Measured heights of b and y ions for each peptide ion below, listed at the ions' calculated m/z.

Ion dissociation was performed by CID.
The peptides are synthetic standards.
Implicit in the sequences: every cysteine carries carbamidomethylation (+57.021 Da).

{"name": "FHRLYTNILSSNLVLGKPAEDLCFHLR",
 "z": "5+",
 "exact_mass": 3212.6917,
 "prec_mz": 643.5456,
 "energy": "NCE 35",
 "data": {"244.792": [2.0, "y5+++"],"282.487": [1.0, "y6+++"],"285.135": [4.0, "b2"],"286.669": [2.0, "y4++"],"288.203": [3.0, "y2"],"311.496": [2.0, "b7+++"],"359.195": [5.0, "b5++"],"366.684": [3.0, "y5++"],"386.885": [2.0, "b9+++"],"409.719": [4.0, "b6++"],"415.896": [7.0, "b10+++"],"419.873": [2.0, "y10+++"],"423.226": [18.0, "y6++"],"425.262": [9.0, "y3"],"441.236": [4.0, "b3"],"444.907": [3.0, "b11+++"],"462.571": [3.0, "y11+++"],"466.741": [34.0, "b7++"],"480.740": [7.0, "y7++"],"481.578": [7.0, "y12+++"],"482.921": [3.0, "b12+++"],"519.273": [9.0, "y13+++"],"520.616": [5.0, "b13+++"],"523.283": [98.0, "b8++"],"545.261": [5.0, "y8++"],"552.296": [8.0, "y14+++"],"554.320": [6.0, "b4"],"572.330": [14.0, "y4"],"579.825": [46.0, "b9++"],"580.779": [17.0, "y9++"],"589.991": [15.0, "y15+++"],"591.333": [9.0, "b15+++"],"610.340": [7.0, "b16+++"],"623.341": [31.0, "b10++"],"628.005": [29.0, "y16+++"],"629.306": [66.0, "y10++"],"653.039": [2.0, "b17+++"],"657.016": [12.0, "y17+++"],"666.857": [3.0, "b11++"],"685.390": [5.0, "b18+++"],"686.026": [83.0, "y18+++"],"693.353": [8.0, "y11++"],"709.069": [5.0, "b19+++"],"717.383": [12.0, "b5"],"721.864": [44.0, "y12++"],"723.878": [100.0, "b12++"],"732.361": [17.0, "y5"],"752.083": [6.0, "b20+++"],"761.416": [13.0, "y20+++"],"778.406": [74.0, "y13++"],"780.420": [38.0, "b13++"],"790.425": [10.0, "b21+++"],"799.430": [11.0, "y21+++"],"818.431": [6.0, "b6"],"827.940": [46.0, "y14++"],"829.954": [21.0, "b14++"],"833.113": [11.0, "y22+++"],"845.445": [4.0, "y6"],"881.464": [5.0, "b23+++"],"884.482": [10.0, "y15++"],"886.496": [9.0, "b15++"],"887.467": [5.0, "y23+++"],"915.007": [6.0, "b16++"],"925.162": [2.0, "y24+++"],"930.486": [2.0, "b24+++"],"932.474": [10.0, "b7"],"941.504": [5.0, "y16++"],"960.472": [2.0, "y7"],"976.173": [1.0, "b25+++"],"979.055": [2.0, "b17++"],"985.020": [3.0, "y17++"],"1013.867": [1.0, "b26+++"],"1028.536": [9.0, "y18++"],"1045.558": [7.0, "b8"],"1085.078": [5.0, "y19++"],"1089.515": [1.0, "y8"],"1158.642": [2.0, "b9"],"1160.552": [2.0, "y9"],"1257.604": [5.0, "y10"]}}

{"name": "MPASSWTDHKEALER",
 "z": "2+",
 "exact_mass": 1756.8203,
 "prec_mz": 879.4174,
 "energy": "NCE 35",
 "data": {"300.138": [11.5, "b3"],"304.162": [7.7, "y2"],"387.170": [11.5, "b4"],"417.246": [11.5, "y3"],"441.743": [7.7, "y7++"],"474.202": [7.7, "b5"],"488.283": [61.5, "y4"],"499.257": [3.8, "y8++"],"549.781": [3.8, "y9++"],"617.325": [57.7, "y5"],"642.820": [11.5, "y10++"],"660.281": [15.4, "b6"],"671.298": [7.7, "b12++"],"686.336": [26.9, "y11++"],"727.840": [7.7, "b13++"],"729.852": [96.1, "y12++"],"745.420": [57.7, "y6"],"761.329": [7.7, "b7"],"765.371": [88.5, "y13++"],"792.362": [7.7, "b14++"],"813.897": [100.0, "y14++"],"882.479": [19.2, "y7"],"997.506": [57.7, "y8"],"1013.415": [26.9, "b9"],"1098.554": [84.6, "y9"],"1141.510": [30.8, "b10"],"1270.552": [15.4, "b11"],"1284.633": [42.3, "y10"],"1341.589": [7.7, "b12"],"1371.665": [26.9, "y11"],"1454.673": [7.7, "b13"],"1458.697": [26.9, "y12"],"1529.734": [15.4, "y13"],"1583.716": [23.1, "b14"]}}

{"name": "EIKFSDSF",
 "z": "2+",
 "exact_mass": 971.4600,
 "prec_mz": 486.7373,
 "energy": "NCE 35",
 "data": {"166.086": [100.0, "y1"],"243.134": [5.1, "b2"],"253.118": [57.0, "y2"],"303.168": [3.8, "b5++"],"368.145": [20.3, "y3"],"371.229": [3.8, "b3"],"404.198": [34.2, "b7++"],"422.216": [3.8, "y7++"],"455.177": [25.3, "y4"],"518.297": [1.3, "b4"],"602.246": [22.8, "y5"],"605.329": [2.5, "b5"],"720.356": [7.6, "b6"],"730.341": [32.9, "y6"],"807.388": [55.7, "b7"]}}

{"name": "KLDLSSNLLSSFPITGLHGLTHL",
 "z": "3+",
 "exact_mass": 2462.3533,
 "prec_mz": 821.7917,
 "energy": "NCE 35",
 "data": {"269.161": [3.0, "y2"],"270.661": [1.0, "y5++"],"339.190": [4.0, "y6++"],"357.213": [2.0, "b3"],"370.208": [3.0, "y3"],"379.706": [1.0, "b7++"],"424.243": [3.0, "y8++"],"436.248": [2.0, "b8++"],"470.297": [4.0, "b4"],"474.767": [5.0, "y9++"],"483.293": [3.0, "y4"],"492.790": [2.0, "b9++"],"531.309": [2.0, "y10++"],"536.306": [3.0, "b10++"],"540.314": [10.0, "y5"],"557.329": [4.0, "b5"],"579.835": [31.0, "y11++"],"644.361": [8.0, "b6"],"653.369": [11.0, "y12++"],"677.373": [14.0, "y6"],"696.885": [7.0, "y13++"],"701.882": [2.0, "b13++"],"740.401": [14.0, "y14++"],"758.404": [8.0, "b7"],"790.457": [7.0, "y7"],"796.943": [4.0, "y15++"],"808.948": [3.0, "b15++"],"837.459": [1.0, "b16++"],"847.478": [20.0, "y8"],"853.485": [4.0, "y16++"],"871.488": [20.0, "b8"],"894.001": [2.0, "b17++"],"910.507": [2.0, "y17++"],"948.526": [24.0, "y9"],"954.023": [4.0, "y18++"],"962.531": [14.0, "b18++"],"984.572": [12.0, "b9"],"991.041": [5.0, "b19++"],"997.539": [9.0, "y19++"],"1047.583": [14.0, "b20++"],"1054.081": [9.0, "y20++"],"1061.610": [9.0, "y10"],"1071.604": [14.0, "b10"],"1098.107": [15.0, "b21++"],"1111.594": [16.0, "y21++"],"1158.636": [100.0, "b11"],"1166.637": [3.0, "b22++"],"1168.136": [15.0, "y22++"],"1305.705": [28.0, "b12"],"1392.763": [3.0, "y13"],"1479.795": [4.0, "y14"],"1515.842": [2.0, "b14"],"1786.995": [2.0, "b17"]}}

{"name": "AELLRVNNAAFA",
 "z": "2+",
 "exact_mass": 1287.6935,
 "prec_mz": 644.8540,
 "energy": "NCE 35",
 "data": {"237.123": [18.0, "y2"],"308.160": [3.0, "y3"],"379.198": [2.0, "y4"],"398.737": [1.0, "b7++"],"491.277": [2.0, "b9++"],"493.241": [2.0, "y5"],"526.796": [19.0, "b10++"],"544.814": [3.0, "y10++"],"583.356": [9.0, "b5"],"600.330": [100.0, "b11++"],"607.283": [5.0, "y6"],"609.336": [4.0, "y11++"],"682.425": [5.0, "b6"],"706.352": [3.0, "y7"],"796.468": [4.0, "b7"],"862.453": [3.0, "y8"],"910.510": [9.0, "b8"],"975.537": [2.0, "y9"],"981.548": [11.0, "b9"],"1052.585": [54.0, "b10"],"1088.621": [1.0, "y10"]}}

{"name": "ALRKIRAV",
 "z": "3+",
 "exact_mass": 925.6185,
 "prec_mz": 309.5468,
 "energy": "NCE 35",
 "data": {"185.128": [4.9, "b2"],"229.658": [6.6, "y4++"],"235.166": [4.9, "b4++"],"291.708": [14.8, "b5++"],"341.230": [3.3, "b3"],"345.224": [19.7, "y3"],"369.758": [6.6, "b6++"],"371.756": [47.5, "y6++"],"405.277": [9.8, "b7++"],"428.298": [100.0, "y7++"],"458.309": [13.1, "y4"],"469.325": [9.8, "b4"]}}

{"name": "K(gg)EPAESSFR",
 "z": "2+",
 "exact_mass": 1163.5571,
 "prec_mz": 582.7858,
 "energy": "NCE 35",
 "data": {"372.188": [24.0, "b2"],"397.196": [1.0, "y7++"],"409.219": [1.0, "y3"],"496.251": [6.0, "y4"],"540.278": [2.0, "b4"],"625.294": [3.0, "y5"],"669.320": [3.0, "b5"],"696.331": [1.0, "y6"],"793.384": [100.0, "y7"],"922.427": [2.0, "y8"]}}

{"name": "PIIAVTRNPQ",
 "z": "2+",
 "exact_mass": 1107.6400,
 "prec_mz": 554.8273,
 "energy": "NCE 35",
 "data": {"211.144": [37.0, "b2"],"244.129": [53.0, "y2"],"324.228": [31.0, "b3"],"357.698": [6.0, "y6++"],"358.172": [14.0, "y3"],"393.217": [1.0, "y7++"],"395.265": [44.0, "b4"],"433.266": [8.0, "b8++"],"449.759": [14.0, "y8++"],"481.793": [15.0, "b9++"],"494.334": [46.0, "b5"],"506.301": [20.0, "y9++"],"514.273": [37.0, "y4"],"595.381": [15.0, "b6"],"615.321": [100.0, "y5"],"714.389": [67.0, "y6"],"751.482": [33.0, "b7"],"785.426": [78.0, "y7"],"865.525": [83.0, "b8"],"898.510": [97.0, "y8"],"962.578": [18.0, "b9"],"1011.595": [2.0, "y9"]}}

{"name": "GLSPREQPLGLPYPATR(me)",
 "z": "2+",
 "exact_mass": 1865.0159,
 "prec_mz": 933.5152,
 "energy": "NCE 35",
 "data": {"355.198": [2.0, "b4"],"433.230": [2.0, "b8++"],"458.272": [13.0, "y4"],"511.299": [14.0, "b5"],"518.283": [2.0, "b10++"],"574.825": [4.0, "b11++"],"613.848": [2.0, "y11++"],"621.336": [3.0, "y5"],"623.351": [2.0, "b12++"],"640.341": [22.0, "b6"],"704.883": [17.0, "b13++"],"718.388": [71.0, "y6"],"753.409": [4.0, "b14++"],"756.420": [4.0, "y13++"],"768.400": [43.0, "b7"],"788.928": [3.0, "b15++"],"804.946": [43.0, "y14++"],"831.472": [16.0, "y7"],"839.452": [17.0, "b16++"],"848.462": [21.0, "y15++"],"865.453": [6.0, "b8"],"888.494": [37.0, "y8"],"905.005": [35.0, "y16++"],"978.537": [17.0, "b9"],"1001.578": [8.0, "y9"],"1035.558": [13.0, "b10"],"1098.631": [100.0, "y10"],"1148.642": [93.0, "b11"],"1226.689": [32.0, "y11"],"1245.695": [6.0, "b12"],"1355.732": [28.0, "y12"],"1408.758": [77.0, "b13"],"1505.811": [2.0, "b14"],"1576.848": [8.0, "b15"],"1677.896": [25.0, "b16"],"1695.918": [8.0, "y15"]}}